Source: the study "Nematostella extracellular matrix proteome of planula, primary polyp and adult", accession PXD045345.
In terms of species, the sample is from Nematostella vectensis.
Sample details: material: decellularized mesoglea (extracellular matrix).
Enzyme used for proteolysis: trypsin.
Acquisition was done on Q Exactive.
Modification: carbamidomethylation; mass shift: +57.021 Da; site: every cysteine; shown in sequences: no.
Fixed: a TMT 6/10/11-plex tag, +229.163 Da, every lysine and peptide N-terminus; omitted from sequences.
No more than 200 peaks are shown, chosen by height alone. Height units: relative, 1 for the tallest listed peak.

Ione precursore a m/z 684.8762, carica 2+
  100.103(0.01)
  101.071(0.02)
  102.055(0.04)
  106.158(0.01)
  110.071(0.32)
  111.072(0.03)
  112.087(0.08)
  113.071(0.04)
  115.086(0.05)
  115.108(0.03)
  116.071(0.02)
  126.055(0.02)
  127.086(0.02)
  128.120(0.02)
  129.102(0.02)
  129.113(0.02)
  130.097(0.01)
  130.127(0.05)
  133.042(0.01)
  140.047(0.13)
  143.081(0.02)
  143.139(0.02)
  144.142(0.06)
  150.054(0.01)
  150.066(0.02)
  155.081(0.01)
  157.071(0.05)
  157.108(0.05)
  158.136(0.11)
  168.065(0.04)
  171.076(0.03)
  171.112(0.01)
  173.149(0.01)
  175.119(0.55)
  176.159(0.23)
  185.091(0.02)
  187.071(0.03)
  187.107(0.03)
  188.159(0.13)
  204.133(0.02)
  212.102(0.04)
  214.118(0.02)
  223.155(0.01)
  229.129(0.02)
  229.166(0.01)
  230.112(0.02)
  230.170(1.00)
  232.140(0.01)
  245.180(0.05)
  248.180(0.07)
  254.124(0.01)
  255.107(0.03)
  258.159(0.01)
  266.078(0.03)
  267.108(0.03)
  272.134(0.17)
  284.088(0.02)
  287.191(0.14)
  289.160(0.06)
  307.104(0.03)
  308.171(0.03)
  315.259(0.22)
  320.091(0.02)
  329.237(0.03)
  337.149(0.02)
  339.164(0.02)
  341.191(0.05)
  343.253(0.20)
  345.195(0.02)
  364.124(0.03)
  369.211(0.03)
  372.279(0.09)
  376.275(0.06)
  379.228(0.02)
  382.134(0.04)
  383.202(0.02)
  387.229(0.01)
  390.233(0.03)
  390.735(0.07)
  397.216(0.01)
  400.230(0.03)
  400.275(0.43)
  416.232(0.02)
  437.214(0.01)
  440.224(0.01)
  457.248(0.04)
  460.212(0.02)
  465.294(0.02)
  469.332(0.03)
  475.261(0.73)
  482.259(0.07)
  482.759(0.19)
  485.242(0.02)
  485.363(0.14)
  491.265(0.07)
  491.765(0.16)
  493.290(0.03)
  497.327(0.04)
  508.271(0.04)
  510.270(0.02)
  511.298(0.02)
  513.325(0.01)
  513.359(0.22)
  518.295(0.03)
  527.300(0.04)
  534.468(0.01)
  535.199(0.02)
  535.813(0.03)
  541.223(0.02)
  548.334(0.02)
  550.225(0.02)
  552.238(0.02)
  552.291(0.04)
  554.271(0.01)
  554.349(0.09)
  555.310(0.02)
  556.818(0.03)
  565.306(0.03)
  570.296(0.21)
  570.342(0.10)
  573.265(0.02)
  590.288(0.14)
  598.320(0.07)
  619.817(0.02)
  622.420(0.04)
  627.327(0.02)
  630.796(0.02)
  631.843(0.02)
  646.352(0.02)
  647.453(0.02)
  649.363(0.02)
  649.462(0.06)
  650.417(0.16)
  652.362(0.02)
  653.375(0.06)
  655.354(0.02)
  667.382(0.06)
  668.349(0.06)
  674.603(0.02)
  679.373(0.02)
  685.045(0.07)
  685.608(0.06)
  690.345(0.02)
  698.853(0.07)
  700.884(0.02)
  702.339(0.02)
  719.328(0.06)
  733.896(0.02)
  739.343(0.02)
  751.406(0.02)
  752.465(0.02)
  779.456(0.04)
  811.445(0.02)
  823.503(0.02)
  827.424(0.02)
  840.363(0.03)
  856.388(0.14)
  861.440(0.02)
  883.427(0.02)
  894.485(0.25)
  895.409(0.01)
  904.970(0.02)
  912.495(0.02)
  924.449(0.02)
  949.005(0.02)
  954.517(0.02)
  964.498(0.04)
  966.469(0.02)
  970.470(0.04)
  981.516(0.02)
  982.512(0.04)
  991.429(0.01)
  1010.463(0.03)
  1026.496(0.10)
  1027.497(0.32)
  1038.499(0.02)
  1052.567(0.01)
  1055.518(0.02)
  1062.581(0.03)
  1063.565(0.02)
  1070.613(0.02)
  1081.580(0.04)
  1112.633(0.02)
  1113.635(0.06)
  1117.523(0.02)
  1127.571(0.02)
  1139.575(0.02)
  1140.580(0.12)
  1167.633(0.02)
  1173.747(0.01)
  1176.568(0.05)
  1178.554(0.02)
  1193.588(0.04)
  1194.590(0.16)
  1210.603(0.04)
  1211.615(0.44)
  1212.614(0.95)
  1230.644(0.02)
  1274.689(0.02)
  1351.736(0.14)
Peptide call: LGIHEDSVNR 0.99
PTMs: only the fixed ones; Chemical formula: C55[13C]4H98N17[15N]O19; Calculated mass: 1367.7360 Da; Matched intensity: 43%; Cleavages seen: 9 of 9; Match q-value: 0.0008; Order not shown by the fragments: none
Annotated peaks: imm(E) = 102.055 | imm(H) = 110.071 | imm(R-NH3) = 112.087 | imm(R) = 129.113 | y1-H2O = 157.108 | y1 = 175.119 | whole tag = 230.170 | y2-NH3 = 272.134 | y2 = 289.160 | GIH internal = 308.171 | a1 = 315.259 | b1 = 343.253 | HED-H2O internal = 364.124 | a2 = 372.279 | HED internal = 382.134 | b5^2 = 390.233 | b2 = 400.275 | GIHE internal = 437.214 | y4-H2O = 457.248 | y4 = 475.261 | b7-H2O^2 = 482.259 | y8^2 = 485.242 | a3 = 485.363 | b7^2 = 491.265 | b3 = 513.359 | y5-NH3 = 573.265 | y5 = 590.288 | a4 = 622.420 | b4 = 650.417 | y6 = 719.328 | b5 = 779.456 | y7 = 856.388 | b6 = 894.485 | b7 = 981.516 | y9 = 1026.496 | b8-H2O = 1062.581